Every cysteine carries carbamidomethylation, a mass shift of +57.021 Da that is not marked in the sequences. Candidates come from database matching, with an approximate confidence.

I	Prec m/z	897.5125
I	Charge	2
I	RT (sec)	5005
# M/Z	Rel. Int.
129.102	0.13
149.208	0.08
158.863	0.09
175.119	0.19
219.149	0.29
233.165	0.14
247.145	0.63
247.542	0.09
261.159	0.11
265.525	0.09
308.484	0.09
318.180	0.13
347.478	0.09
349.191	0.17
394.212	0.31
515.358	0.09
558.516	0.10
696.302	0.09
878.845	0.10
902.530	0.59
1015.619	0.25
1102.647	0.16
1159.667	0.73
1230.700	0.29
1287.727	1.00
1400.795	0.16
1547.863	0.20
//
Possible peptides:
  FVFLGAGSIGTTEILLR, probability 0.99
Modified residues: none; Bonds covered: 9 of 16; Source protein: Cholesterol oxidase (ASPBRDRAFT_204420, A0A1L9URA2); Position in protein: 390-406; Protein's organism: Aspergillus brasiliensis; Observed mass: 1793.010 Da; Residues the ladder does not order: F1-V2, G10-L16
Assignments: 1287.727 (y13+) | 1159.667 (y11+) | 247.145 (b2+) | 902.530 (y8+) | 394.212 (b3+) | 1230.700 (y12+) | 219.149 (a2+) | 1015.619 (y9+) | 1547.863 (y15+) | 175.119 (y1+) | 1102.647 (y10+) | 1400.795 (y14+) | 233.165 (internal FL-CO) | 318.180 (internal FLG) | 261.159 (internal FL)

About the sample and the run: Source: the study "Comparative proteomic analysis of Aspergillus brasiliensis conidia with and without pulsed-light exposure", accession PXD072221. Sample origin: Aspergillus brasiliensis CBS 101740. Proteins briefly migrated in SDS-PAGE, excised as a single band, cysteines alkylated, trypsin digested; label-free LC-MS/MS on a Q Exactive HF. The sample: strain: CBS 101740; material: conidia; treatment: untreated control; dose: 0 J/cm2. The protease used was trypsin. Source instrument: Q Exactive HF.